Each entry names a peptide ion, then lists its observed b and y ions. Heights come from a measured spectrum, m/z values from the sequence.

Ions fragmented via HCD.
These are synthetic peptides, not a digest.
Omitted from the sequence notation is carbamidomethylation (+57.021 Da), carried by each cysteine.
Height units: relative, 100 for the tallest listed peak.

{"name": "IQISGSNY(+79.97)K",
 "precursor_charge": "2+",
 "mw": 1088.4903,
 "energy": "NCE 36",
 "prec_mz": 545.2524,
 "ions": [[147.113,5,"y1"],[242.150,100,"b2"],[355.234,4,"b3"],[368.139,4,"y6^2"],[390.142,51,"y2"],[504.185,27,"y3"],[591.217,24,"y4"],[648.239,42,"y5"],[735.271,100,"y6"],[848.355,73,"y7"]]}

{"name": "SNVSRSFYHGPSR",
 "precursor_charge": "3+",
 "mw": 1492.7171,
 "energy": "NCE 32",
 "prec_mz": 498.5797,
 "ions": [[175.119,12,"y1"],[202.082,23,"b2"],[262.151,1,"y2"],[277.146,36,"y5^2"],[301.151,1,"b3"],[358.677,3,"y6^2"],[359.204,20,"y3"],[416.225,100,"y4"],[432.212,2,"y7^2"],[475.728,5,"y8^2"],[539.757,7,"b9^2"],[544.284,2,"b5"],[553.284,38,"y5"],[553.778,2,"y9^2"],[568.268,6,"b10^2"],[597.294,37,"y10^2"],[631.316,6,"b6"],[646.828,51,"y11^2"],[703.850,12,"y12^2"],[716.347,6,"y6"],[778.384,26,"b7"],[941.448,45,"b8"],[950.448,3,"y8"]]}

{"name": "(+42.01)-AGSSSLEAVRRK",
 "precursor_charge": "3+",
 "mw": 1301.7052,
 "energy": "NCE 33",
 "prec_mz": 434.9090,
 "ions": [[147.113,5,"y1"],[171.076,9,"b2"],[258.108,3,"b3"],[303.214,3,"y2"],[315.214,10,"y5^2"],[379.735,4,"y6^2"],[436.277,7,"y7^2"],[479.793,22,"y8^2"],[523.309,38,"y9^2"],[566.825,17,"y10^2"],[595.336,100,"y11^2"],[758.463,1,"y6"]]}

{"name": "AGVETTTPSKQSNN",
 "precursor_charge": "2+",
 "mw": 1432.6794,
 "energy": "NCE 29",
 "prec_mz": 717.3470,
 "ions": [[133.061,4,"y1"],[228.134,18,"b3"],[247.104,8,"y2"],[334.136,4,"y3"],[357.177,14,"b4"],[458.225,11,"b5"],[462.194,4,"y4"],[559.272,5,"b6"],[590.289,7,"y5"],[660.320,6,"b7"],[677.321,5,"y6"],[774.374,100,"y7"],[875.422,28,"y8"],[976.469,21,"y9"],[1077.517,20,"y10"],[1100.558,7,"b11"],[1187.590,4,"b12"],[1206.560,7,"y11"]]}

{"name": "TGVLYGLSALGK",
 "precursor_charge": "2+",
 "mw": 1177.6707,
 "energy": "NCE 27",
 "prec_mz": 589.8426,
 "ions": [[159.076,13,"b2"],[204.134,7,"y2"],[258.145,63,"b3"],[317.218,5,"y3"],[371.229,18,"b4"],[388.255,4,"y4"],[404.732,2,"y8^2"],[461.274,5,"y9^2"],[475.287,10,"y5"],[510.808,3,"y10^2"],[534.292,9,"b5"],[588.372,7,"y6"],[591.314,2,"b6"],[645.393,71,"y7"],[704.398,2,"b7"],[808.456,100,"y8"],[921.540,73,"y9"],[975.551,1,"b10"],[1020.609,6,"y10"],[1077.630,3,"y11"]]}

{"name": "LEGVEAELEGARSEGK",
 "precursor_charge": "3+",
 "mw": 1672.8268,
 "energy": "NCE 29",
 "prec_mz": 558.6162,
 "ions": [[204.134,4,"y2"],[243.134,18,"b2"],[300.155,6,"b3"],[399.224,1,"b4"],[473.751,3,"y9^2"],[538.273,4,"y10^2"],[573.791,13,"y11^2"],[576.310,1,"y5"],[599.304,1,"b6"],[638.312,30,"y12^2"],[687.847,6,"y13^2"],[704.369,7,"y7"],[716.357,100,"y14^2"],[728.346,2,"b7"],[780.879,29,"y15^2"],[833.411,7,"y8"],[946.495,6,"y9"],[1075.538,3,"y10"],[1146.575,3,"y11"],[1275.618,1,"y12"]]}

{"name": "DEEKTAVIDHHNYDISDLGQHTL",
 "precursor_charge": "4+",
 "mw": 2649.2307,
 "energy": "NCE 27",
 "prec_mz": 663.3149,
 "ions": [[132.102,3,"y1"],[233.150,2,"y2"],[245.077,6,"b2"],[334.690,10,"y6^2"],[370.208,15,"y3"],[374.119,2,"b3"],[392.203,2,"y7^2"],[435.719,5,"y8^2"],[463.885,2,"b12^3"],[498.267,4,"y4"],[502.214,2,"b4"],[518.239,5,"b13^3"],[555.289,63,"y5"],[556.581,83,"b14^3"],[594.276,6,"b15^3"],[603.262,2,"b5"],[623.287,13,"b16^3"],[638.302,7,"b11^2"],[661.629,29,"b17^3"],[668.373,24,"y6"],[674.299,4,"b6"],[695.323,10,"b12^2"],[773.368,5,"b7"],[776.855,11,"b13^2"],[783.400,23,"y7"],[834.368,100,"b14^2"],[870.432,31,"y8"],[882.900,3,"y15^2"],[886.452,3,"b8"],[890.910,21,"b15^2"],[934.427,4,"b16^2"],[991.940,38,"b17^2"],[1001.479,4,"b9"],[1098.543,2,"y10"],[1138.537,2,"b10"]]}

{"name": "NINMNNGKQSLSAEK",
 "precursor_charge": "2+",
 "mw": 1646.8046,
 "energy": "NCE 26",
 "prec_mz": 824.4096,
 "ions": [[147.113,10,"y1"],[228.134,28,"b2"],[276.155,13,"y2"],[342.177,24,"b3"],[347.193,10,"y3"],[434.225,26,"y4"],[473.218,9,"b4"],[547.309,5,"y5"],[587.261,4,"b5"],[634.341,14,"y6"],[651.317,4,"b12^2"],[653.825,11,"y12^2"],[701.304,5,"b6"],[710.846,100,"y13^2"],[751.357,4,"b14^2"],[762.399,14,"y7"],[767.388,19,"y14^2"],[886.420,4,"b8"],[947.516,18,"y9"],[1014.479,10,"b9"],[1061.559,20,"y10"],[1101.511,5,"b10"],[1175.601,32,"y11"],[1214.595,11,"b11"],[1301.627,8,"b12"],[1306.642,19,"y12"],[1372.664,7,"b13"],[1420.685,41,"y13"],[1501.706,11,"b14"]]}

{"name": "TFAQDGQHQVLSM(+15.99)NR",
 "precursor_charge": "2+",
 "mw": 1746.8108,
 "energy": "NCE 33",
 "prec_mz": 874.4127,
 "ions": [[175.119,25,"y1"],[249.123,100,"b2"],[289.162,19,"y2"],[320.160,32,"b3"],[436.197,16,"y3"],[448.219,7,"b4"],[500.753,25,"y8^2"],[523.229,56,"y4"],[563.246,19,"b5"],[593.293,35,"y10^2"],[636.313,73,"y5"],[650.807,15,"y11^2"],[714.836,14,"y12^2"],[735.382,48,"y6"],[748.326,7,"b7"],[750.355,54,"y13^2"],[823.889,8,"y14^2"],[863.440,63,"y7"],[885.385,34,"b8"],[1000.499,68,"y8"],[1013.444,54,"b9"],[1112.512,45,"b10"],[1185.579,39,"y10"],[1225.596,23,"b11"],[1300.606,22,"y11"]]}

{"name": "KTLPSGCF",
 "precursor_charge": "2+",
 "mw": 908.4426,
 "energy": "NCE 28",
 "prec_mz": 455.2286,
 "ions": [[166.086,100,"y1"],[230.150,10,"b2"],[264.163,2,"b5^2"],[326.117,30,"y2"],[343.234,46,"b3"],[383.138,6,"y3"],[440.287,4,"b4"],[470.170,7,"y4"],[527.319,15,"b5"],[567.223,86,"y5"],[584.340,30,"b6"],[680.307,7,"y6"],[744.371,36,"b7"]]}

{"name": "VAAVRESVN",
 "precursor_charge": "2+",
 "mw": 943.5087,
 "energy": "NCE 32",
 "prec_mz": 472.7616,
 "ions": [[133.061,54,"y1"],[171.113,43,"b2"],[242.150,5,"b3"],[406.735,7,"b8^2"],[604.305,13,"y5"],[703.373,17,"y6"],[713.394,31,"b7"],[774.410,100,"y7"],[812.462,28,"b8"],[845.448,61,"y8"]]}

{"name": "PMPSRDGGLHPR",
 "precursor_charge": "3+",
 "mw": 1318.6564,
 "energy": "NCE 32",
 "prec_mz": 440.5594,
 "ions": [[175.119,5,"y1"],[229.101,4,"b2"],[272.172,5,"y2"],[409.231,1,"y3"],[456.224,5,"b9^2"],[497.762,3,"y9^2"],[546.289,100,"y10^2"],[611.809,18,"y11^2"],[636.358,6,"y6"],[751.385,2,"y7"]]}